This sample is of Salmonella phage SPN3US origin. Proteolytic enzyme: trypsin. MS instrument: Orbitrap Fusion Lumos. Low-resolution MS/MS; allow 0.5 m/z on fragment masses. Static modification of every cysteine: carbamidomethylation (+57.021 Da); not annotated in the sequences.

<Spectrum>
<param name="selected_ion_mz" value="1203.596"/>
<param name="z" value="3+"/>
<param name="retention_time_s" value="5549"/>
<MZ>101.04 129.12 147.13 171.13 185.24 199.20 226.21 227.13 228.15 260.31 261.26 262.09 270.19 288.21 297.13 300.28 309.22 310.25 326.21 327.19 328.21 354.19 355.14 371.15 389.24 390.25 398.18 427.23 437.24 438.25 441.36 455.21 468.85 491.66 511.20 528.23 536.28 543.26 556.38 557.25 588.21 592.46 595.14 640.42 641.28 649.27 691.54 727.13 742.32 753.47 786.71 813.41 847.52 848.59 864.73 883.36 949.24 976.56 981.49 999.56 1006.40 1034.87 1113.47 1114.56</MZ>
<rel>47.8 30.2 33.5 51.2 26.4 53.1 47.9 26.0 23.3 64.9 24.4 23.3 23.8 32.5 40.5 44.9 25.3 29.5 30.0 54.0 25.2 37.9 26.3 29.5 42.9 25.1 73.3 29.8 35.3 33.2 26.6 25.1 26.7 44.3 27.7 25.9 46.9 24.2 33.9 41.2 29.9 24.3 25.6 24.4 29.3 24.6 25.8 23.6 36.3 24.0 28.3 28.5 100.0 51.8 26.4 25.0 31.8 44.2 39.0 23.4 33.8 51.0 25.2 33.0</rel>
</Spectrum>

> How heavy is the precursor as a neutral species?
First m/z − 1.00728, then × 3: 3607.766 Da.

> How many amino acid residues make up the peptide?
Residue count: 35.

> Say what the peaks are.
- 129.12: y(1)-H2O+
- 147.13: y(1)+
- 171.13: a(2)+
- 199.20: b(2)+
- 260.31: y(2)+
- 309.22: b(3)-H2O+
- 310.25: b(3)-NH3+
- 327.19: b(3)+
- 389.24: y(3)+
- 398.18: b(4)+
- 427.23: a(5)+
- 437.24: b(5)-H2O+
- 455.21: b(5)+
- 536.28: y(4)+
- 556.38: b(6)+
- 592.46: b(13)++
- 649.27: y(5)+
- 742.32: b(8)+
- 813.41: b(9)+
- 847.52: y(7)+
- 883.36: b(10)-NH3+
- 976.56: y(8)+
- 981.49: b(11)-H2O+
- 999.56: b(11)+
- 1006.40: y(17)++
- 1034.87: y(18)++
- 1113.47: y(9)+

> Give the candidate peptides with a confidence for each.
TPQAGTGEASVIADTAAGPETLNVEDHEPTLFELK
Reliability: near certain

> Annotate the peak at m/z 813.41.
mz=813.41; ion=b(9)+; description=the first 9 residues (TPQAGTGEA), charge 1+

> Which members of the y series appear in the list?
y1, y2, y3, y4, y5, y7, y8, y9, y17 and y18.

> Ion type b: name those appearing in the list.
b2, b3, b4, b5, b6, b8, b9, b11 and b13.